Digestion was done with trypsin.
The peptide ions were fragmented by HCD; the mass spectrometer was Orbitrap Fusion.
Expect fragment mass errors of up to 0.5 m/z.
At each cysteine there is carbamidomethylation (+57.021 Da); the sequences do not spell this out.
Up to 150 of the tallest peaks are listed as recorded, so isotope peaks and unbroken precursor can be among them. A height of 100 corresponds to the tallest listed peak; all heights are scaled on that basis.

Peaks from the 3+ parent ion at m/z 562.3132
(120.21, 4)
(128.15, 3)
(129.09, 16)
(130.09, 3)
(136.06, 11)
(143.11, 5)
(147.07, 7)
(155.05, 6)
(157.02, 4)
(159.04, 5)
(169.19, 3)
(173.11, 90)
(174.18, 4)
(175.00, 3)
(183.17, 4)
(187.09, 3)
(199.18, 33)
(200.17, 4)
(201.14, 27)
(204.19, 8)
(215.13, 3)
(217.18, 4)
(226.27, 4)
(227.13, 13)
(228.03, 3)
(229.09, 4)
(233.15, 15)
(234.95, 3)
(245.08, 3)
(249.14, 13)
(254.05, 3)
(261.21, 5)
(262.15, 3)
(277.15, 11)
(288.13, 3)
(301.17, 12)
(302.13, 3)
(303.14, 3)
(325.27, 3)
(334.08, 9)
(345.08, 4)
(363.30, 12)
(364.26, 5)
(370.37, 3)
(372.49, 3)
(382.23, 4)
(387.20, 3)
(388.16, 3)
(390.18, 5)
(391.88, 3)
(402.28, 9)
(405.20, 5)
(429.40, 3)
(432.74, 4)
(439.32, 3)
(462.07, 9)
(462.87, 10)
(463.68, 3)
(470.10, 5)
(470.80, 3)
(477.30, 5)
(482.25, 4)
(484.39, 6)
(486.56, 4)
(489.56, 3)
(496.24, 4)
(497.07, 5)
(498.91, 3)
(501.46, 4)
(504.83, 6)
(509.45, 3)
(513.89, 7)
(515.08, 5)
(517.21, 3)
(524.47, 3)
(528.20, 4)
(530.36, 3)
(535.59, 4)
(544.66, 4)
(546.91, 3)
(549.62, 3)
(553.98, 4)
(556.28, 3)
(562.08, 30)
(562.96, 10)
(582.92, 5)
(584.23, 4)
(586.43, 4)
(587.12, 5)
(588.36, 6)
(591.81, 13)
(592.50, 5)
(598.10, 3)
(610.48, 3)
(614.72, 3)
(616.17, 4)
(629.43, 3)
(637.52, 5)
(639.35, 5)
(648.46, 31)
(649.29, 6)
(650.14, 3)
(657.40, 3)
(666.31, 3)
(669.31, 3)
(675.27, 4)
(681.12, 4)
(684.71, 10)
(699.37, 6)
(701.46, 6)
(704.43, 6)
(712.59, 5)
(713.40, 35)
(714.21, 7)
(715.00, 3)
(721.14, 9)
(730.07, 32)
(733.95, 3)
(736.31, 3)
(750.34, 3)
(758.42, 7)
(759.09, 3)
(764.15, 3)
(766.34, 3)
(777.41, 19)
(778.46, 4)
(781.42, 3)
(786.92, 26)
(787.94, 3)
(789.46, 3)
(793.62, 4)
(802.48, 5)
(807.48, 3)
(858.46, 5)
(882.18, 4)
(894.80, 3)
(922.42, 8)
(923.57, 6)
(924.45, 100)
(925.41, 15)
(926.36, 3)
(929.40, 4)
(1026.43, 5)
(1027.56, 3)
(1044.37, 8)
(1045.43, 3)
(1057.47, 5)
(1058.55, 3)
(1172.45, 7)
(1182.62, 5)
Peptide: LIYLGVSHTLADTPGK
Certainty: 0.99
PTMs: none; Matched intensity: 25%; Bond coverage: 13 of 15; Observed mass: 1683.918 Da; Residues whose order the peaks leave open: G5-V6, S7-H8
Matched peaks: y1-H2O (129.09) | imm Y (136.06) | y1 (147.07) | a2 (199.18) | y2 (204.19) | b2 (227.13) | y3 (301.17) | b3 (390.18) | y4 (402.28) | y5 (517.21) | y6 (588.36) | y12++ (591.81) | y13++ (648.46) | y7 (701.46) | y14-H2O++ (721.14) | y14++ (730.07) | y15-H2O++ (777.41) | y15++ (786.92) | y8 (802.48) | y10 (1026.43) | y10 isotope (1027.56) | y12 (1182.62)